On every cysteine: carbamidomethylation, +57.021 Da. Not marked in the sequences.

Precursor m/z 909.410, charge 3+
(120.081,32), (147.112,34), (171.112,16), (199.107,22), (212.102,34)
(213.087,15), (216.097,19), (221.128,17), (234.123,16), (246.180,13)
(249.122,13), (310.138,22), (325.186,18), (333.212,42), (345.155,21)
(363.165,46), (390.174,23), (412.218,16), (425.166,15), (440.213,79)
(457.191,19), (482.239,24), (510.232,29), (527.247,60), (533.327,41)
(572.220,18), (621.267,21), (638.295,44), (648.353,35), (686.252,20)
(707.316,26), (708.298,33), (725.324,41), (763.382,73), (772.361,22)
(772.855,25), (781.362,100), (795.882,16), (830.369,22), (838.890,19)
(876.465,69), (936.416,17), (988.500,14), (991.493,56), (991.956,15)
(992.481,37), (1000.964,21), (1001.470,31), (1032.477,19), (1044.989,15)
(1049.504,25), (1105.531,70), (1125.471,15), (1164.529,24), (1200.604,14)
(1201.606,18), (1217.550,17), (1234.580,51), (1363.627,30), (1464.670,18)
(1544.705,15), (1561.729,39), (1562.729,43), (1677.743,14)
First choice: FTNFQSPNIDPTEENDLDDSLSVK via the M+1 peak
Match probability: 85%
Molecular formula: C117H177N29O46
Source protein: Aftiphilin (AFTPH, Q6ULP2)
Position in protein: 390-413
Species: Homo sapiens
Measured neutral mass: 2725.208 Da (M+1 peak)
Ion assignments: 147.112 = y_1, 246.180 = y_2, 333.212 = y_3, 533.327 = y_5, 648.353 = y_6, 763.382 = y_7, 876.465 = y_8, 991.493 = y_9, 1105.531 = y_10, 1234.580 = y_11, 1363.627 = y_12, 1464.670 = y_13, 1561.729 = y_14, 781.362 = y_14^2, 1000.964 = y_18^2, 249.122 = b_2, 363.165 = b_3, 510.232 = b_4, 638.295 = b_5, 725.324 = b_6, 936.416 = b_8, 1049.504 = b_9, 1164.529 = b_10, 1217.550 = y_11-NH3, 1544.705 = y_14-NH3, 772.361 = y_14-H2O^2, 772.855 = y_14-NH3^2, 830.369 = y_15-NH3^2, 991.956 = y_18-H2O^2, 345.155 = b_3-H2O, 621.267 = b_5-NH3, 707.316 = b_6-H2O, 708.298 = b_6-NH3, 1032.477 = b_9-NH3, 221.128 = a_2, 482.239 = a_4, 171.112 = internal PT-CO, 199.107 = internal PT, 212.102 = internal PN, 213.087 = internal DP, 216.097 = internal TN, 325.186 = internal PNI, 390.174 = internal NFQ, 412.218 = internal SPNI, 440.213 = internal PNID, 457.191 = internal PTEE, 120.081 = imm F, 1001.470 = y_18^2 M+1, 1562.729 = y_14 M+1

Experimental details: In terms of species, the sample is from Homo sapiens. The digest was prepared with trypsin. Fragmented using HCD.